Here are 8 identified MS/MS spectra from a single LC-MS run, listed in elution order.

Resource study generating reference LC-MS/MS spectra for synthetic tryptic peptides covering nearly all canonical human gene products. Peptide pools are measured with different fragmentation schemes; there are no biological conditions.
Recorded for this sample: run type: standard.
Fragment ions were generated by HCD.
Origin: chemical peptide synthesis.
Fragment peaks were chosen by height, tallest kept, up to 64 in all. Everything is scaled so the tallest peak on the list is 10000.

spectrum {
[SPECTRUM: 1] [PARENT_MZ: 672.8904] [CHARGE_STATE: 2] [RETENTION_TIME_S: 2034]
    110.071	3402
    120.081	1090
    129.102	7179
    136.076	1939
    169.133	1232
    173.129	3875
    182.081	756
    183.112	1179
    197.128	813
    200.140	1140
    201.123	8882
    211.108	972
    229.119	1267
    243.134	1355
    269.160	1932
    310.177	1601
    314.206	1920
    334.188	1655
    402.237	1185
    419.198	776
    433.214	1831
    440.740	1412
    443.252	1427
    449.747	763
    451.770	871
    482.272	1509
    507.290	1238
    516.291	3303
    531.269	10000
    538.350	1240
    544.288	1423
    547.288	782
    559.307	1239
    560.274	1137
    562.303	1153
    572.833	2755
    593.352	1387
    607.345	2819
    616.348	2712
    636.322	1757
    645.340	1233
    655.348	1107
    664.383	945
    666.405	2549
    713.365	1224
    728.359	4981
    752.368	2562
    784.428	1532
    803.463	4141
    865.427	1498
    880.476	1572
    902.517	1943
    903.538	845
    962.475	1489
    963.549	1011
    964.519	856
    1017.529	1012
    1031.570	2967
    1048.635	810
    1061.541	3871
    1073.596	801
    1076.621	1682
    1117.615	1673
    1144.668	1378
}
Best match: SILEVHQRIHI
Reliability: 0.99
Other contenders: none
Monoisotopic mass: 1343.7674 Da | Bonds covered: 9 of 10
Ion assignments: y2+ 269.160, y4+ 538.350, y5+ 666.405, y6+ 803.463, y6++ 402.237, y7+ 902.517, y7++ 451.770, y8+ 1031.570, y8++ 516.291, y9+ 1144.668, y9++ 572.833, b2+ 201.123, b3+ 314.206, b4+ 443.252, b8+ 963.549, b8++ 482.272, b9+ 1076.621, b10++ 607.345, y8-H2O++ 507.290, b2-H2O+ 183.112, a2+ 173.129, p-NH3++ 664.383, int(EV-H2O) 211.108, int(EV) 229.119, int(LE) 243.134, immonium H 110.071

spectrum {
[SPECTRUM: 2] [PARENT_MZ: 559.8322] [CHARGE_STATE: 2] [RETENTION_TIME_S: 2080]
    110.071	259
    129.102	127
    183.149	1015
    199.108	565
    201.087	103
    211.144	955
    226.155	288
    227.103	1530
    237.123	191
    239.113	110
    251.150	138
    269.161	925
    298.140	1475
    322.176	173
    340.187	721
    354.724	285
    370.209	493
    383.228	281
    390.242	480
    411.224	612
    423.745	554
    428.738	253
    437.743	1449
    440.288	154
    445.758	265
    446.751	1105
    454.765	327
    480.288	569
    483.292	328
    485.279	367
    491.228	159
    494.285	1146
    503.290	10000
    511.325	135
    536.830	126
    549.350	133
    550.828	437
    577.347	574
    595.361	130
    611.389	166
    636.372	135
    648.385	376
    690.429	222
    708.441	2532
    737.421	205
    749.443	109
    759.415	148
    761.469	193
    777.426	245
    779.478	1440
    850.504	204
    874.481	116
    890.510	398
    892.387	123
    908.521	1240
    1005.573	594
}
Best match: LPEAPKLTHL
Reliability: 0.99
Other contenders: none
Monoisotopic mass: 1117.6495 Da | Bonds covered: 9 of 9
Ion assignments: y2+ 269.161, y3+ 370.209, y4+ 483.292, y5+ 611.389, y6+ 708.441, y6++ 354.724, y7+ 779.478, y7++ 390.242, y8+ 908.521, y8++ 454.765, y9+ 1005.573, y9++ 503.290, b2+ 211.144, b3+ 340.187, b4+ 411.224, b6+ 636.372, b8+ 850.504, b9++ 494.285, y2-H2O+ 251.150, y6-H2O+ 690.429, y7-H2O+ 761.469, y8-H2O+ 890.510, y8-H2O++ 445.758, b3-H2O+ 322.176, b9-H2O++ 485.279, a2+ 183.149, a4+ 383.228, p-H2O++ 550.828, int(PE-CO) 199.108, int(EA) 201.087, int(PK) 226.155, int(PE) 227.103, int(TH) 239.113, int(PEA) 298.140, int(PKLT) 440.288, int(PKLTH) 577.347, immonium H 110.071

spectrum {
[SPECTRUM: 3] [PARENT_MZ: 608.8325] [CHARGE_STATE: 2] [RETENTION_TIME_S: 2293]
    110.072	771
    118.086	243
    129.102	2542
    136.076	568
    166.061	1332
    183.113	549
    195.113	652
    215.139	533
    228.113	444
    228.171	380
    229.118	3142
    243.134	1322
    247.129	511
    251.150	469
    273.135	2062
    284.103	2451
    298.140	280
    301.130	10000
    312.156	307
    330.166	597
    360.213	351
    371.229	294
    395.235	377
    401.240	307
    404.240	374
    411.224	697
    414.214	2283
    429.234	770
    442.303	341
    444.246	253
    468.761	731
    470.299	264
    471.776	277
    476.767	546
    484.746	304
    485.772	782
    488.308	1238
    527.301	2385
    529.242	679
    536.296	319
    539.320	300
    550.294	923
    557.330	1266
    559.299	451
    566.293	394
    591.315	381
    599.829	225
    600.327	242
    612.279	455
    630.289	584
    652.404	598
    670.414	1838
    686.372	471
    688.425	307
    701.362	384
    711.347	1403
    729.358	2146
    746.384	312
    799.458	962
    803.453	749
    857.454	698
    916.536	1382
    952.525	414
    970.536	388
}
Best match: YHLDTVKIEV
Reliability: 0.99
Other contenders: none
Monoisotopic mass: 1215.6499 Da | Bonds covered: 9 of 9
Ion assignments: y1+ 118.086, y2+ 247.129, y3+ 360.213, y4+ 488.308, y6+ 688.425, y7+ 803.453, y8+ 916.536, y9++ 527.301, b2+ 301.130, b3+ 414.214, b4+ 529.242, b5+ 630.289, b6+ 729.358, b7+ 857.454, b7++ 429.234, b8+ 970.536, b8++ 485.772, b9++ 550.294, y2-H2O+ 229.118, y4-H2O+ 470.299, y6-H2O+ 670.414, b5-H2O+ 612.279, b6-H2O+ 711.347, b8-H2O+ 952.525, b8-H2O++ 476.767, a2+ 273.135, a6+ 701.362, p-H2O++ 599.829, int(IE-CO) 215.139, int(VK) 228.171, int(IE) 243.134, int(HL) 251.150, int(LDT-H2O) 312.156, int(LDT) 330.166, int(KIE) 371.229, int(TVKI) 442.303, int(DTVK) 444.246, immonium H 110.072, immonium Y 136.076, p-H2O++ M+1 600.327

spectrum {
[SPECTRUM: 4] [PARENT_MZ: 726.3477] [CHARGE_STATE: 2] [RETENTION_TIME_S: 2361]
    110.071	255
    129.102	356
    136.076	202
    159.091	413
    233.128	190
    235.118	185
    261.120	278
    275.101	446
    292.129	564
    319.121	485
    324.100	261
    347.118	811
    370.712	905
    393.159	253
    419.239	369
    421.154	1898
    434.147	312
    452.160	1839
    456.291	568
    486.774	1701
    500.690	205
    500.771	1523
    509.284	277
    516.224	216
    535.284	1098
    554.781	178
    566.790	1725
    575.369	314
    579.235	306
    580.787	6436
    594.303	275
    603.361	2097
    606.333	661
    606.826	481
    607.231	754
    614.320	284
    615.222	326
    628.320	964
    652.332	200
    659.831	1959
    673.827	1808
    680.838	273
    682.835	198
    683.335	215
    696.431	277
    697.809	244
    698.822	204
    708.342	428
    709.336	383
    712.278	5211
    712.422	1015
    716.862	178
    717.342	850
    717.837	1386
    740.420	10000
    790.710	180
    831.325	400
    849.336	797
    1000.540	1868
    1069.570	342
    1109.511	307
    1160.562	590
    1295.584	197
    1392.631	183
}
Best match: RSVLFHPYC(+57.02)WS
Reliability: 0.99
Other contenders: none
Monoisotopic mass: 1450.6816 Da | Bonds covered: 8 of 10
Ion assignments: y2+ 292.129, y3+ 452.160, y4+ 615.222, y5+ 712.278, y6+ 849.336, y10+ 1295.584, b4+ 456.291, b5+ 603.361, b6+ 740.420, b6++ 370.712, b7++ 419.239, b8+ 1000.540, b8++ 500.771, b9+ 1160.562, b9++ 580.787, b10++ 673.827, y3-H2O+ 434.147, y6-H2O+ 831.325, a5+ 575.369, a6+ 712.422, p-H2O++ 717.342, p-NH3++ 717.837, int(HP) 235.118, int(C(+57.02)W-CO) 319.121, int(YC(+57.02)) 324.100, int(C(+57.02)W) 347.118, int(PYC(+57.02)) 421.154, int(PYC(+57.02)W) 607.231, immonium H 110.071, immonium Y 136.076, immonium W 159.091

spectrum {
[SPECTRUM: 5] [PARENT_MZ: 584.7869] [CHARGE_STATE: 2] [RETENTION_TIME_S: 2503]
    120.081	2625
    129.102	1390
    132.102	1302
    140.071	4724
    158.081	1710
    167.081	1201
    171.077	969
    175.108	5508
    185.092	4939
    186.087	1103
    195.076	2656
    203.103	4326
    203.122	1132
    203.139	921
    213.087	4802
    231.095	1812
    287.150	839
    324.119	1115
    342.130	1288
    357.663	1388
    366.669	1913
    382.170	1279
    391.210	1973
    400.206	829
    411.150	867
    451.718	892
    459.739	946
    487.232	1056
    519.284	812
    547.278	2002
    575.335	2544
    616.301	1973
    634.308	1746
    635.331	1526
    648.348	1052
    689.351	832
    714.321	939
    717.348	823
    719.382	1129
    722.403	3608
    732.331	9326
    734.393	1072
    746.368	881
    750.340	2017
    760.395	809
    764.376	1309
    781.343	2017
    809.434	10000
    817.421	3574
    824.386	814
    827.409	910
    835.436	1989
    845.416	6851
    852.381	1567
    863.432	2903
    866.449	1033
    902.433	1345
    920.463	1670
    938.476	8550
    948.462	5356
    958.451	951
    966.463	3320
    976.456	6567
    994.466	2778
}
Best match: ETESFRLMVG
Reliability: 0.99
Other contenders: none
Monoisotopic mass: 1167.5594 Da | Bonds covered: 8 of 9
Ion assignments: y2+ 175.108, y5+ 575.335, y6+ 722.403, y7+ 809.434, y8+ 938.476, b2+ 231.095, b6+ 750.340, b7+ 863.432, b8+ 994.466, b9++ 547.278, y8-H2O+ 920.463, b2-H2O+ 213.087, b3-H2O+ 342.130, b6-H2O+ 732.331, b6-H2O++ 366.669, b7-H2O+ 845.416, b8-H2O+ 976.456, a2+ 203.103, a7+ 835.436, int(SFR) 391.210, immonium F 120.081

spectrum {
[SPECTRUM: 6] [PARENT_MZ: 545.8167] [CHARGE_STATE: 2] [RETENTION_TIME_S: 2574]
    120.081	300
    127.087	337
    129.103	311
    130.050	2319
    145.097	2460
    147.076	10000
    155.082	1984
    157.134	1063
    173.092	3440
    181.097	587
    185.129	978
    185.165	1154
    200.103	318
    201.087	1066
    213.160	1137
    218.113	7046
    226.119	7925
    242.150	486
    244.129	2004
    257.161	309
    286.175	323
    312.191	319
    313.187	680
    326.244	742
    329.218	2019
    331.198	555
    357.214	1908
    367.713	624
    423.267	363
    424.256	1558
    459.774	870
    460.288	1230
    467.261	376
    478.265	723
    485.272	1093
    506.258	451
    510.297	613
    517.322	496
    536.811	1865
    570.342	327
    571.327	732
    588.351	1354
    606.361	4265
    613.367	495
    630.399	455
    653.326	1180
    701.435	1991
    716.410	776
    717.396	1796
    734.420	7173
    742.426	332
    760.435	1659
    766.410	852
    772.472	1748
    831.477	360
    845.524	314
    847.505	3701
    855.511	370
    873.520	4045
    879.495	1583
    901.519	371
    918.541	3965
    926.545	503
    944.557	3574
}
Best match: ATALQKFLAQ
Reliability: 0.99
Other contenders: none
Monoisotopic mass: 1089.6182 Da | Bonds covered: 9 of 9
Ion assignments: y1+ 147.076, y2+ 218.113, y3+ 331.198, y4+ 478.265, y5+ 606.361, y6+ 734.420, y6++ 367.713, y7+ 847.505, y7++ 424.256, y8+ 918.541, y8++ 459.774, y9++ 510.297, b2+ 173.092, b3+ 244.129, b4+ 357.214, b5+ 485.272, b6+ 613.367, b7+ 760.435, b8+ 873.520, b9+ 944.557, y1-NH3+ 130.050, y2-H2O+ 200.103, y2-NH3+ 201.087, y3-H2O+ 313.187, y6-NH3+ 717.396, y8-NH3+ 901.519, b2-H2O+ 155.082, b3-H2O+ 226.119, b5-H2O+ 467.261, b7-H2O+ 742.426, b8-H2O+ 855.511, b9-H2O+ 926.545, a2+ 145.097, a4+ 329.218, a8+ 845.524, p-H2O++ 536.811, int(AL-CO) 157.134, int(AL) 185.129, int(LQ) 242.150, int(QK) 257.161, int(TAL) 286.175, immonium F 120.081

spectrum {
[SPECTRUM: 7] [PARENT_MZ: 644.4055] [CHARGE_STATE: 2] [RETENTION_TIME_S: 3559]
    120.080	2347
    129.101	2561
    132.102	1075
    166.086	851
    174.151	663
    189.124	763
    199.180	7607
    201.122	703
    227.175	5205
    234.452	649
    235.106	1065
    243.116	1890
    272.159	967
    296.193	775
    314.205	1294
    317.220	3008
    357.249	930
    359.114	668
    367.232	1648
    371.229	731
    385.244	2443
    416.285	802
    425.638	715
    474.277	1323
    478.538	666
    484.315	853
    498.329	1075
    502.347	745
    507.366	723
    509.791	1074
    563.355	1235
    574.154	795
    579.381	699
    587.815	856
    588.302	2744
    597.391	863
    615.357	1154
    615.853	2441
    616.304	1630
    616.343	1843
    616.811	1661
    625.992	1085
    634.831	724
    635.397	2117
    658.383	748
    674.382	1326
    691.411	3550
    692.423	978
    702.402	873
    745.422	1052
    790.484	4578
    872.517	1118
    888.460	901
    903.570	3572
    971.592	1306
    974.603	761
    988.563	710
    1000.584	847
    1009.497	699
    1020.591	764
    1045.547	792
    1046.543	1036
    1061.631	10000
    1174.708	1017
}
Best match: ILSALVQFVKGL
Reliability: 0.99
Other contenders: none
Monoisotopic mass: 1286.7962 Da | Bonds covered: 11 of 11
Ion assignments: y1+ 132.102, y2+ 189.124, y3+ 317.220, y4+ 416.285, y5+ 563.355, y6+ 691.411, y7+ 790.484, y8+ 903.570, y9+ 974.603, y10+ 1061.631, y11+ 1174.708, b2+ 227.175, b3+ 314.205, b4+ 385.244, b5+ 498.329, b6+ 597.391, b8+ 872.517, b9+ 971.592, y6-NH3+ 674.382, b3-H2O+ 296.193, b4-H2O+ 367.232, b6-H2O+ 579.381, a2+ 199.180, a4+ 357.249, p-H2O++ 635.397, int(LS) 201.122, int(LSA) 272.159, int(SALV) 371.229, immonium F 120.080

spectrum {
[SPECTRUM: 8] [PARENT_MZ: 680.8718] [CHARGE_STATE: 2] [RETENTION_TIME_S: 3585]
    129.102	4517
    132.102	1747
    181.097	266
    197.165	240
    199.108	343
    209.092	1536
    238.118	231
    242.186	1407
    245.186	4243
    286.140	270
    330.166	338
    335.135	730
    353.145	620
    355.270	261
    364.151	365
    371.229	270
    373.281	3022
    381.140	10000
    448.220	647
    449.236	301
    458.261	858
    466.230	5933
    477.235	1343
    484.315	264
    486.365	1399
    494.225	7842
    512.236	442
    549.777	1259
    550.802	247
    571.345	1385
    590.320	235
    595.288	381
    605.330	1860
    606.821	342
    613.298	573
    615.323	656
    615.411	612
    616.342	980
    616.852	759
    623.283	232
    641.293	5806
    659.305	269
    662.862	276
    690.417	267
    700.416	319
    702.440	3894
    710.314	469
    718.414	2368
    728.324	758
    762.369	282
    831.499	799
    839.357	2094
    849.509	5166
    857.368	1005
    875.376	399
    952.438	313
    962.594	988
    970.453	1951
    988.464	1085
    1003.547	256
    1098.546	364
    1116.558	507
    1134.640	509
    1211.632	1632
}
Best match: EPGDIFSELKIL
Reliability: 0.99
Other contenders: none
Monoisotopic mass: 1359.7286 Da | Bonds covered: 9 of 11
Ion assignments: y1+ 132.102, y2+ 245.186, y3+ 373.281, y4+ 486.365, y5+ 615.411, y6+ 702.440, y7+ 849.509, y8+ 962.594, y10+ 1134.640, b5+ 512.236, b6+ 659.305, b8+ 875.376, b9+ 988.464, b10+ 1116.558, b11++ 615.323, y3-H2O+ 355.270, y7-H2O+ 831.499, b2-H2O+ 209.092, b4-H2O+ 381.140, b5-H2O+ 494.225, b6-H2O+ 641.293, b7-H2O+ 728.324, b8-H2O+ 857.368, b9-H2O+ 970.453, b10-H2O+ 1098.546, b10-H2O++ 549.777, b11-H2O+ 1211.632, a2+ 199.108, int(LK) 242.186, int(GDI) 286.140, int(SEL) 330.166, int(FSE) 364.151, int(ELK) 371.229, int(SELK) 458.261, int(IFSE) 477.235, int(ELKI) 484.315